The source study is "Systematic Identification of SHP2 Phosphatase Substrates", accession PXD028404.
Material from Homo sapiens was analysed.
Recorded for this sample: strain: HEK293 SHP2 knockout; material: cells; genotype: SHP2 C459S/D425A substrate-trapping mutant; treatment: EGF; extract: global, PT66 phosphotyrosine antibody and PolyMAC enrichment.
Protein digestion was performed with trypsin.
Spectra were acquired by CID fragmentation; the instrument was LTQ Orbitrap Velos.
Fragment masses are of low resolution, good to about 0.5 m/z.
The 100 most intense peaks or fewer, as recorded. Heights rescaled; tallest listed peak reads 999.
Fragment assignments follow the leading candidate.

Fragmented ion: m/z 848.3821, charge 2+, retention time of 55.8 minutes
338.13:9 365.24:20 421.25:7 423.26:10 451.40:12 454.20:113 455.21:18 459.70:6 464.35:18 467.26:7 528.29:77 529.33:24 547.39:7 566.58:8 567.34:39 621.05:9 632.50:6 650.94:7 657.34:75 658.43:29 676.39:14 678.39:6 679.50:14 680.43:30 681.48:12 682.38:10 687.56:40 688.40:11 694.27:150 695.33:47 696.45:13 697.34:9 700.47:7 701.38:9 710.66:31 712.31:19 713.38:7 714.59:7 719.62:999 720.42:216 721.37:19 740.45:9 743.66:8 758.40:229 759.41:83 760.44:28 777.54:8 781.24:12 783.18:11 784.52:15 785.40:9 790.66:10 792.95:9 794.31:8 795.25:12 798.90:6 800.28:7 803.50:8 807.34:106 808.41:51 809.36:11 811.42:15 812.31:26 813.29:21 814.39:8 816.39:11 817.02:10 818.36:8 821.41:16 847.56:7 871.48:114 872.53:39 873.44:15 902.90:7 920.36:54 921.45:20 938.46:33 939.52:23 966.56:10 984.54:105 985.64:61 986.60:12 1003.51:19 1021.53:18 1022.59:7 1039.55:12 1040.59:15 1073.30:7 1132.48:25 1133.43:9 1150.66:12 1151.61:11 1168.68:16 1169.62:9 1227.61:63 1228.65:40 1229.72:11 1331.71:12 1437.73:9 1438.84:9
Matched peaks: 365.24 is y3 | 528.29 is y4 | 529.33 is y4 13C | 657.34 is y5 | 658.43 is y5 13C | 694.27 is b5-H2O | 695.33 is b5-H2O 13C | 719.62 is y11++ | 758.40 is y6 | 759.41 is y6 13C | 807.34 is b6-H2O | 871.48 is y7 | 872.53 is y7 13C | 920.36 is b7-H2O | 938.46 is b7 | 939.52 is b7 13C | 984.54 is y8 | 985.64 is y8 13C | 1227.61 is y9 | 1228.65 is y9 13C
Ranking:
- EEPIY(ph)IITEYM(ox)AK (confident)
Modified residues: phosphorylation on Y5 and oxidation on M11
Intensity explained: 64%
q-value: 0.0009
Protein: Tyrosine-protein kinase Lyn (LYN, P07948)
Protein positions: 312-324
Protein's organism: Homo sapiens
Observed mass: 1694.750 Da